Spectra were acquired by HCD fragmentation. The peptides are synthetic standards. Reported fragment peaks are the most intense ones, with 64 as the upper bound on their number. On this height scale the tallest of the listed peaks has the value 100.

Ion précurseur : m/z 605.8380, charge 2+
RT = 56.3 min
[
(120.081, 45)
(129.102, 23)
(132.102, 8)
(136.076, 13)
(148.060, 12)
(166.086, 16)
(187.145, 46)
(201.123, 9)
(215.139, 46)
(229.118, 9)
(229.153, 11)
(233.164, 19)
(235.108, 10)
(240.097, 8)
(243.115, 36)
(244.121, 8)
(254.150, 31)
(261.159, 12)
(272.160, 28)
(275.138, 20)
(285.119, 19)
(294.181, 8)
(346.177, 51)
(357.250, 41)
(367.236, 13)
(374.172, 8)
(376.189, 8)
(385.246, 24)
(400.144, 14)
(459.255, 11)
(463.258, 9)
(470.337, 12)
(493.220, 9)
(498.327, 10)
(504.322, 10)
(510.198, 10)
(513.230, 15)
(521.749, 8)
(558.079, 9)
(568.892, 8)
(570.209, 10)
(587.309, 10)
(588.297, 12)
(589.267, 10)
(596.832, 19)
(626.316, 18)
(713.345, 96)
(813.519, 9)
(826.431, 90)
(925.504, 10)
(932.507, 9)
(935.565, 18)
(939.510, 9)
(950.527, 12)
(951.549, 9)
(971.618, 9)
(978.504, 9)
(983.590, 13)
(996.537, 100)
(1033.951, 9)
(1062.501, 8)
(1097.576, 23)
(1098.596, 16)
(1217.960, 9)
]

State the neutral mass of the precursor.
M = (m/z − 1.00728) × 2 = 1209.661 Da.

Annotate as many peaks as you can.
148.060 -> y(1) +E | 285.119 -> y(2) +H | 400.144 -> y(3) +D | 513.230 -> y(4) +L | 626.316 -> y(5) +L | 713.345 -> y(6) +S | 826.431 -> y(7) +L | 939.510 -> y(8) +L | 996.537 -> y(9) +G | 1097.576 -> y(10) +T | 215.139 -> b(2) +LT | 272.160 -> b(3) +G | 385.246 -> b(4) +L | 498.327 -> b(5) +L | 254.150 -> b(3)-H2O | 367.236 -> b(4)-H2O | 187.145 -> a(2) | 357.250 -> a(4) | 596.832 -> prec-H2O++ | 201.123 -> internal-LS | 229.118 -> internal-LD

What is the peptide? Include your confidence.
1. LTGLLSLLDHE (firm, 99%)

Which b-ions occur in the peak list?
b2, b3, b4 and b5.

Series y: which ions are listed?
y1, y2, y3, y4, y5, y6, y7, y8, y9 and y10.

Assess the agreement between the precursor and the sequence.
The expected m/z is 605.8375, making the error +0.8 ppm.

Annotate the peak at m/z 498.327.
The peak at m/z 498.327 belongs to b(5), i.e. the first 5 residues (LTGLL), charge 1+.